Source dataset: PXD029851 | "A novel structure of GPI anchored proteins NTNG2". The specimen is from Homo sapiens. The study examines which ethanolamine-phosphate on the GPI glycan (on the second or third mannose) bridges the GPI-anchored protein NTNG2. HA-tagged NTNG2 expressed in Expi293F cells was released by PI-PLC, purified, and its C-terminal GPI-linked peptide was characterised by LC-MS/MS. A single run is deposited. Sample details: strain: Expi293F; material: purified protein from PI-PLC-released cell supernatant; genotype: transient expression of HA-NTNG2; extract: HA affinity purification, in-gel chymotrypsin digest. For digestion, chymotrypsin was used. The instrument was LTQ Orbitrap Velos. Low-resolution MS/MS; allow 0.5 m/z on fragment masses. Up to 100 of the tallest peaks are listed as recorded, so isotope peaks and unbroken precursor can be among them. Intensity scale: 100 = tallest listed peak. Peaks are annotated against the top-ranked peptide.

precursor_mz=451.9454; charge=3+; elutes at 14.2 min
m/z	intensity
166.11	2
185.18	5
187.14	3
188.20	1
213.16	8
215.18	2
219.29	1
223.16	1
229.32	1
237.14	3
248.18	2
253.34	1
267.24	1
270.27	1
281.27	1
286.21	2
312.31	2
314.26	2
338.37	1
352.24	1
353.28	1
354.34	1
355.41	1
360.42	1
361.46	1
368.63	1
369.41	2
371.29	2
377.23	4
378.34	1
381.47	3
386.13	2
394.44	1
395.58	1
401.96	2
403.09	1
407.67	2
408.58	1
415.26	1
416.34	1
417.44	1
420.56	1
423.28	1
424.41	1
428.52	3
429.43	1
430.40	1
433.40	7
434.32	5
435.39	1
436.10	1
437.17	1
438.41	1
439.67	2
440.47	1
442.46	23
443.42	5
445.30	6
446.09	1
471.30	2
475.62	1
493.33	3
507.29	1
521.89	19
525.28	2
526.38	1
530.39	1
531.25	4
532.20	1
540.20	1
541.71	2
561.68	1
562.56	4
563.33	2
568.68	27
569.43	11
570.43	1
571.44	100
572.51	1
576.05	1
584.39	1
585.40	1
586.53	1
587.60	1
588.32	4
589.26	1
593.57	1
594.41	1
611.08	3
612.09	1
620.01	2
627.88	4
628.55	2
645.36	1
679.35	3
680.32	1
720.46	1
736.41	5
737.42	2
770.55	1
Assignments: [(471.30, "y4"), (493.33, "y9^2+"), (521.89, "y10^2+"), (571.44, "y11^2+"), (627.88, "y12^2+"), (213.16, "b2"), (312.31, "b3"), (442.46, "b9^2+")]
Interpretation: VLVGGSTRIPKVQ
Certainty: secure
Modified residues: none; Monoisotopic mass: 1352.8140 Da; Precursor mass error: +0.3 ppm; Matched intensity: 46%; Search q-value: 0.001; Precursor neutral mass: 1352.814 Da; Cleavage: one end was not made by the enzyme; Stretches of unproven order: G5-I9, P10-Q13